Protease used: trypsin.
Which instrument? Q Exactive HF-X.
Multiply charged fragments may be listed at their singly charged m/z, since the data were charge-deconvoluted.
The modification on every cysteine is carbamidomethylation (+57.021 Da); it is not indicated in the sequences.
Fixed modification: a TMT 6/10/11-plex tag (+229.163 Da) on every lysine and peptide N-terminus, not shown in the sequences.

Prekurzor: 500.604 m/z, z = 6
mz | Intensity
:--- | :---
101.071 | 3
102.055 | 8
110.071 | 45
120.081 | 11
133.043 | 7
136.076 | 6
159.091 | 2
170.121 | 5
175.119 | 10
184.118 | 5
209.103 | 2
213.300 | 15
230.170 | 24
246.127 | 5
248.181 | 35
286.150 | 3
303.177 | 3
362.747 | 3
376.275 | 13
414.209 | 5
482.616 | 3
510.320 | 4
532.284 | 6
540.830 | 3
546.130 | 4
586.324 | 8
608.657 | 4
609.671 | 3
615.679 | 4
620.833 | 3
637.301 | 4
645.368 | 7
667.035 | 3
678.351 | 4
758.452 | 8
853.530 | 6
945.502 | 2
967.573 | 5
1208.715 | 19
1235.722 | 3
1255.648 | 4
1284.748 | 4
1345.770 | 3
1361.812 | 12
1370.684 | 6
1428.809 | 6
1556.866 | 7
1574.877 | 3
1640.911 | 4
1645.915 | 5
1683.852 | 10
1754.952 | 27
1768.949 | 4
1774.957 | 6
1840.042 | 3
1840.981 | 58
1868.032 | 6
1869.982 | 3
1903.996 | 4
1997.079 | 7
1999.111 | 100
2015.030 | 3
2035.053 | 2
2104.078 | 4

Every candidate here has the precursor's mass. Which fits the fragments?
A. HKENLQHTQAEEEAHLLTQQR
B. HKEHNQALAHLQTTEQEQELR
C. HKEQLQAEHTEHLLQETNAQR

Choose A, HKENLQHTQAEEEAHLLTQQR.

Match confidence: 99%
Assignments:
mz,ion
175.119,y1
303.177,y2
532.284,y4
645.368,y5
758.452,y6
184.118,b1(2+)
362.747,b2(2+)
853.530,b3
967.573,b4
540.830,b5(2+)
1208.715,b6
1345.770,b7
1574.877,b9
1645.915,b10
1774.957,b11
1903.996,b12
678.351,b13(3+)
2104.078,b14
286.150,y2-NH3
414.209,y3-NH3
1428.809,b8-H2O
1556.866,b9-H2O
2015.030,b13-H2O
101.071,immonium Q
102.055,immonium E
110.071,immonium H
230.170,tag ion